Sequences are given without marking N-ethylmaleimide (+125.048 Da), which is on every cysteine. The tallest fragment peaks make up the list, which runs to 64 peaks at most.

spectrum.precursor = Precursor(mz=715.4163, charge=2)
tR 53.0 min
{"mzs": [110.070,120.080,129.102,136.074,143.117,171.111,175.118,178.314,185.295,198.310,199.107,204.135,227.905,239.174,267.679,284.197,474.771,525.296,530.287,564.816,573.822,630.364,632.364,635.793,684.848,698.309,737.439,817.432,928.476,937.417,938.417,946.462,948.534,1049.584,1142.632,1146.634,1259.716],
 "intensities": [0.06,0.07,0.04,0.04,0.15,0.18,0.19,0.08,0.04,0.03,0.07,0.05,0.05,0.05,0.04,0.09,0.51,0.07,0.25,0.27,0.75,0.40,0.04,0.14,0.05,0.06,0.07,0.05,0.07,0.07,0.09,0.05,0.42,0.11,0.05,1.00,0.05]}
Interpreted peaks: y1 175.118; y6 737.439; y8 948.534; y8^2+ 474.771; y9 1049.584; y9^2+ 525.296; y10 1146.634; y10^2+ 573.822; y11 1259.716; y11^2+ 630.364; b2 171.111; b3 284.197; b11 1142.632; y10-H2O^2+ 564.816; a2 143.117; internal PT 199.107; H immonium 110.070
Candidate: GILPTPNHQALIR 0.99
Chemical formula: C64H108N20O17
Mass error: -1.5 ppm
Matched intensity: 77%
Bond coverage: 7 of 12
Observed mass: 1428.818 Da

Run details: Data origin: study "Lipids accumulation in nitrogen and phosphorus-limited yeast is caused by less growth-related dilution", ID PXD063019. Species listed for the study: Yarrowia lipolytica and Rhodotorula toruloides. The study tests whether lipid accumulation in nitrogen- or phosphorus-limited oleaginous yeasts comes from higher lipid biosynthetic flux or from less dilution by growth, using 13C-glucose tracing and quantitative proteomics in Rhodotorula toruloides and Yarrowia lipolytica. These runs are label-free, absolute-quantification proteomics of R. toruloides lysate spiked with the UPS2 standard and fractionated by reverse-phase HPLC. Experimental condition: strain: IFO0880; material: cells; method: label-free data-dependent acquisition, Orbitrap Fusion Lumos. Proteolytic enzyme: trypsin. Fragmentation type: HCD.